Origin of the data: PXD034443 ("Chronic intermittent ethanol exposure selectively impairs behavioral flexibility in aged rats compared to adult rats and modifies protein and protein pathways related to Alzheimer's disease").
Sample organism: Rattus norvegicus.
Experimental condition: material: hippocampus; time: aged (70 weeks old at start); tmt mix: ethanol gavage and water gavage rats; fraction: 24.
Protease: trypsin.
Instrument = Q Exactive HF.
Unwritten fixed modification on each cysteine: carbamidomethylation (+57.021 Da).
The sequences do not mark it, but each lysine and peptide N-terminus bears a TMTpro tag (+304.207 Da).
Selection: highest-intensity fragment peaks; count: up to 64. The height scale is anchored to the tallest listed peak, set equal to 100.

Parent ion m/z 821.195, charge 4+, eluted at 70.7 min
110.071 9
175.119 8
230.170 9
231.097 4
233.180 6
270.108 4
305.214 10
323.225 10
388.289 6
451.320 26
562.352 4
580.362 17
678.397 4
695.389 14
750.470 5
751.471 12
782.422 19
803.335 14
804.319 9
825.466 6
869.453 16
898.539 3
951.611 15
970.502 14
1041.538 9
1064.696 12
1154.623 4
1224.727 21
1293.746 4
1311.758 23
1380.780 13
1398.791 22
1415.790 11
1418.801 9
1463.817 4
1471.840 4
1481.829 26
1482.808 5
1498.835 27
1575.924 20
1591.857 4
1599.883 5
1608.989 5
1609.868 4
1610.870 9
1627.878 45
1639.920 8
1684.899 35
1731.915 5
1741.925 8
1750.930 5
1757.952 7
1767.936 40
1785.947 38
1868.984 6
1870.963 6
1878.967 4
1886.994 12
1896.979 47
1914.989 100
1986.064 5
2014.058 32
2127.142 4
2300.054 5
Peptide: KVDLCSSTEGTEVILATSSDEK, 99%
Chemical formula: C121[13C]21H240N28[15N]6O50S
Calculated mass: 3280.7530 Da
Intensity explained: 32%
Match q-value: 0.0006
Protein: Intraflagellar transport 25 (Ift25, B1WC57)
Position in protein: 88-109
Peak assignments: 451.320 = y1; 580.362 = y2; 695.389 = y3; 782.422 = y4; 869.453 = y5; 970.502 = y6; 1041.538 = y7; 1154.623 = y8; 951.611 = b3; 1064.696 = b4; 1224.727 = b5; 1311.758 = b6; 1398.791 = b7; 562.352 = y2-18; 1293.746 = b6-18; 1380.780 = b7-18; 1481.829 = b8-18; 1482.808 = b8-17; 1610.870 = b9-18; 305.214 = cleaved tag